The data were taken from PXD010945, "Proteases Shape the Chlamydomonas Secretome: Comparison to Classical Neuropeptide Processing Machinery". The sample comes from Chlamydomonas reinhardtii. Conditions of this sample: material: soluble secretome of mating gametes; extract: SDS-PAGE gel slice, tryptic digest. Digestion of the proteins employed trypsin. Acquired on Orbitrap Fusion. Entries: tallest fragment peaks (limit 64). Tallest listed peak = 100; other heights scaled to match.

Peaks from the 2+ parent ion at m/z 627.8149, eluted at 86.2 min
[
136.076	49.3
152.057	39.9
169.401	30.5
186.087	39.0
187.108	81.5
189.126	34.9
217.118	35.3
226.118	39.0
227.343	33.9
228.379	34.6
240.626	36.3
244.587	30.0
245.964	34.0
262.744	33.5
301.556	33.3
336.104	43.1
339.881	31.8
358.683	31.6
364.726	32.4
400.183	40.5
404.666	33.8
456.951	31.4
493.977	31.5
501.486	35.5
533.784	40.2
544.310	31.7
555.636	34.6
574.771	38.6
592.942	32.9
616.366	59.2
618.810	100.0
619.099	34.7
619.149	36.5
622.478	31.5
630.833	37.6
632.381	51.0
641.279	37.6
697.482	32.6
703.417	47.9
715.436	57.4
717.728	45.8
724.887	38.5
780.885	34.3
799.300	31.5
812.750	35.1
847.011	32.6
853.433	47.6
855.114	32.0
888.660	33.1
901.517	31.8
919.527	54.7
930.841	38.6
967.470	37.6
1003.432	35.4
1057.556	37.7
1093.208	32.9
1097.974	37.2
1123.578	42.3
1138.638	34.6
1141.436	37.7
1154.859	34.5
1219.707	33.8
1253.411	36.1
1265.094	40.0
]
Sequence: MGM(ox)GFVIDQLK, probability 98%
Mods: oxidation on M3
Elemental formula: C55H91N13O16S2
Calculated monoisotopic mass: 1253.6148 Da
Cleavages seen: 5 of 10
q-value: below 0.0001
Order not fixed by the main ion series: G4-F5, I7-K11
Peak identities: y5 (616.366); y6 (715.436); y8 (919.527); y9++ (533.784); y10 (1123.578); b3 (336.104); y8-H2O (901.517); precursor-H2O++ (618.810)